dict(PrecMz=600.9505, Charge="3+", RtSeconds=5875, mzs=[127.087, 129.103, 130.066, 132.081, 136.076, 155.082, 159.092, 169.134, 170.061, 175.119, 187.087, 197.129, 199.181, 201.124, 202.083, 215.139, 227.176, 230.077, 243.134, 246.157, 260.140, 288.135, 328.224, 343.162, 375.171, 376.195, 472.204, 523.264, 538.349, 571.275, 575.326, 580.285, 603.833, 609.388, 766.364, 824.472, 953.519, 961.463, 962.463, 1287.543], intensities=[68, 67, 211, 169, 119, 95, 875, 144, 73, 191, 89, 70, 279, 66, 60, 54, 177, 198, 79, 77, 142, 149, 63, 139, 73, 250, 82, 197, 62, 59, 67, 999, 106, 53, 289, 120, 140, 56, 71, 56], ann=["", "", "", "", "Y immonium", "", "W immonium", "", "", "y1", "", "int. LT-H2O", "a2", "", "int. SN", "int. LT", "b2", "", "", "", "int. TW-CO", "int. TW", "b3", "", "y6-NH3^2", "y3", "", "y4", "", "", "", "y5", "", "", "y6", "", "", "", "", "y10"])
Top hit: ILTWYDNEWGFSNR
How sure: 0.99
Modifications: none
Elemental formula: C84H113N21O24
Calculated mass: 1799.8267 Da
Matched intensity: 64%
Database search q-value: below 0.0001
Protein: Glyceraldehyde-3-phosphate dehydrogenase (Pden_4465, A1BAI5)
Protein positions: 308-321
Protein's organism: Paracoccus denitrificans
Observed mass: 1799.830 Da
Probable second peptide in the scan: NDIEVVAINDLGPVETNAHLLR, charge 4, m/z 601.32; its peaks: b2 230.077, b3 343.162, b4 472.204, y4 538.349, b5 571.275, y5 609.388, y7 824.472, y8 953.519

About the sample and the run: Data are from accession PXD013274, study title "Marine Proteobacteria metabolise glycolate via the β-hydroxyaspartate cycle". The sample was taken from Paracoccus denitrificans PD1222. The sample: strain: PD1222; material: cells; time: mid-exponential phase; extract: SDS lysate, tryptic peptides (SP3). Enzyme: trypsin. The data come from Q Exactive.